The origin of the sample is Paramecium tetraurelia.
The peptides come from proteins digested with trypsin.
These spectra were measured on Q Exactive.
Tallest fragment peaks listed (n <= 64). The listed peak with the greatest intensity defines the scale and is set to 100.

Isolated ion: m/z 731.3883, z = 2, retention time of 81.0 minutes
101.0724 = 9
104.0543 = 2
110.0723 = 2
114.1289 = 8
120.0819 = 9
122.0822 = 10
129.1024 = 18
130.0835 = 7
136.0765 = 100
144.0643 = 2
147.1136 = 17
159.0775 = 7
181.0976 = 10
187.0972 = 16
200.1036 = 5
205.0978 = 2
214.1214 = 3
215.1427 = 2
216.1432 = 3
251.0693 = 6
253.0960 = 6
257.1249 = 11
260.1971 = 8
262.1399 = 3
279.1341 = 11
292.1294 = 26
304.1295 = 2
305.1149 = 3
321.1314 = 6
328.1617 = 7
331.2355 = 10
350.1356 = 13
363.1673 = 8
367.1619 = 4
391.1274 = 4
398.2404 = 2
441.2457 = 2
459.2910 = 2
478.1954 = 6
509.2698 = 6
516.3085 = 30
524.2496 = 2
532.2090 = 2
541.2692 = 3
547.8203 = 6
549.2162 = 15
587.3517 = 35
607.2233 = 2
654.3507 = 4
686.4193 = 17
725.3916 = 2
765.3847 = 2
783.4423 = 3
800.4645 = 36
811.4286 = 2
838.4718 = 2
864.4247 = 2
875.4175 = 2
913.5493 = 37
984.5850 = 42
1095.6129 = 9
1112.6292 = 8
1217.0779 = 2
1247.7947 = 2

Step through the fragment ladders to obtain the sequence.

The neutral mass calculated from the precursor m/z 731.3883 and charge 2+ is 1460.762 Da.

We read the y series from the C-terminus, starting from water plus a proton (19.018):
y1 147.1136: +128.0958 = K
y2 260.1971: +113.0835 = L/I
y3 331.2355: +71.0384 = A
y4 459.2910: +128.0555 = Q
y5 516.3085: +57.0175 = G
y6 587.3517: +71.0432 = A
y7 686.4193: +99.0676 = V
y8 800.4645: +114.0452 = N
y9 913.5493: +113.0848 = L/I
y10 984.5850: +71.0357 = A
y11 1112.6292: +128.0442 = Q
Taking the last y ion from MH+ leaves 349.14 = a gap (could be W + Y, in either order)

Reading the b ions from the N-terminus, with a proton (1.007) as the start:
b(n) 350.1356: +349.1283 = a gap (could be W + Y, in either order)
b(n) 478.1954: +128.0598 = Q
b(n) 875.4175: +397.2221 = an unassigned stretch

That gives (349.1283 Da)QALNVAGQALK; these steps do not settle the rest. I and L are not distinguished.

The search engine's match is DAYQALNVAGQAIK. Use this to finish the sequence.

- DAY: calculated 349.127, observed 349.1283
Its calculated mass is 1460.762 Da, and the precursor gives 1460.762.

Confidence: 99%
What each peak is: immonium Y 136.0765, y10 984.5850, y9 913.5493, y8 800.4645, y6 587.3517, y5 516.3085, internal-YQ 292.1294, y1-H2O 129.1024, y1 147.1136, y7 686.4193, b3 350.1356, internal-AGQ 257.1249, y3 331.2355, y11-NH3 1095.6129, immonium Q 101.0724, internal-AYQ 363.1673, y11 1112.6292, y2 260.1971, internal-AGQA 328.1617, a2 159.0775, b4 478.1954, internal-QA 200.1036, y8-NH3 783.4423, b5-NH3 532.2090, y4 459.2910, b8 875.4175, internal-ALNV 398.2404